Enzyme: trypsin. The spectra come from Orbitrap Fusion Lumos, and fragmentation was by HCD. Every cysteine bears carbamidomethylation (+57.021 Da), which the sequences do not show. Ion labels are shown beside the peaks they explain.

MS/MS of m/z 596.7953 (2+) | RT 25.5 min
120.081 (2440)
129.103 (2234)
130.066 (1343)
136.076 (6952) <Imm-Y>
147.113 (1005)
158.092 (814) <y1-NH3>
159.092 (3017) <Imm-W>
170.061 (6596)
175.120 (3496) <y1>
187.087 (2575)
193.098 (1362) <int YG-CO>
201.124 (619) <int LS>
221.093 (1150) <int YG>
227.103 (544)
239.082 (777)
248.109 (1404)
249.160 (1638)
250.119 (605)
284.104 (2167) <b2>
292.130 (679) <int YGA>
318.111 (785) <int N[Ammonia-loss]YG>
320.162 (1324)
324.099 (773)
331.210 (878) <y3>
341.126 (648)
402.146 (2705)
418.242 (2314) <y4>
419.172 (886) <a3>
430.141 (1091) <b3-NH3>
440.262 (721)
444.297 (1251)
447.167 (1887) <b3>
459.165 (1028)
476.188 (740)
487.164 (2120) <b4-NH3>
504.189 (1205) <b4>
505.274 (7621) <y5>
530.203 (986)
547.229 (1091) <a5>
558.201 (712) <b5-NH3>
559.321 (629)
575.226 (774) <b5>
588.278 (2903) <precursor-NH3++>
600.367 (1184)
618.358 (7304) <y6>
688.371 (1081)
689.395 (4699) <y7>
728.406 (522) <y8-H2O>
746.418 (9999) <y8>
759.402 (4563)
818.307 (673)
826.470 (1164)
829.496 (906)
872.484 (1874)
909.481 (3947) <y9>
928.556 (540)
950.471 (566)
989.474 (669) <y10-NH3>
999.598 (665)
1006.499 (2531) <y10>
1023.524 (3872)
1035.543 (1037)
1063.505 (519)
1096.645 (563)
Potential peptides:
1. WN[Ammonia-loss]YGALSSGVR (75%)
Precursor neutral mass: 1191.576 Da